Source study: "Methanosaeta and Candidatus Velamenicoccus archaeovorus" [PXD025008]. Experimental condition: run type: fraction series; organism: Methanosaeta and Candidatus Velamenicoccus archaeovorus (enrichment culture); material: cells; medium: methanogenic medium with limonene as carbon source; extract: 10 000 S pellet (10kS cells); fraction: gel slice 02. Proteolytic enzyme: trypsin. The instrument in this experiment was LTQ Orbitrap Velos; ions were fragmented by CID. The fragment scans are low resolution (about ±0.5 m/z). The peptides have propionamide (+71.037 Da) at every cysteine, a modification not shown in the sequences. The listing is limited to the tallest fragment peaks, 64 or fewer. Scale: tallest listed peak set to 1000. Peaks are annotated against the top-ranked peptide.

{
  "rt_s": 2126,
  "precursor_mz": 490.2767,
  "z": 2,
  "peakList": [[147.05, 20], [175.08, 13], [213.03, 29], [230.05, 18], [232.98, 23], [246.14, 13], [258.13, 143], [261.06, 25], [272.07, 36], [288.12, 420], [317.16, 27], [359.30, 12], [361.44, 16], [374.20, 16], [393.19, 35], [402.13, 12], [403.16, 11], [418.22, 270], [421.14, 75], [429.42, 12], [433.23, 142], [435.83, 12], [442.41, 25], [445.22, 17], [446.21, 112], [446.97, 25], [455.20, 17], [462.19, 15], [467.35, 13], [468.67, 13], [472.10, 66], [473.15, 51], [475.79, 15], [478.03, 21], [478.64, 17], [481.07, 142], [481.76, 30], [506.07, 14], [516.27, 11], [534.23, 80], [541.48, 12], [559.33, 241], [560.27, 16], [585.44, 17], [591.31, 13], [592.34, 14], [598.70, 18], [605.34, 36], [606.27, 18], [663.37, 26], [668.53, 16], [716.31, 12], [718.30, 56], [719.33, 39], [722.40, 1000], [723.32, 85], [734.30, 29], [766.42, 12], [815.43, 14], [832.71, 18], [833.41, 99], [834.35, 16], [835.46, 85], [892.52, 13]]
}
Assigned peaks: b3 = 258.13 | y3 = 317.16 | a4 = 393.19 | y7++ = 418.22 | b4 = 421.14 | y4 = 446.21 | precursor-H2O++ = 481.07 | b5 = 534.23 | y5 = 559.33 | y5 isotope = 560.27 | b6 = 663.37 | y6 = 722.40 | y6 isotope = 723.32 | b7 = 734.30 | b8 = 833.41 | b8 isotope = 834.35 | y7 = 835.46
Candidate: SGIYLEAVK
Confidence in the match: confident
Modifications: none | Precursor mass error: +0.3 ppm | Share of listed intensity explained: 62% | Bonds covered: 7 of 8 | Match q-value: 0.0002 | Stretches of unproven order: S1-G2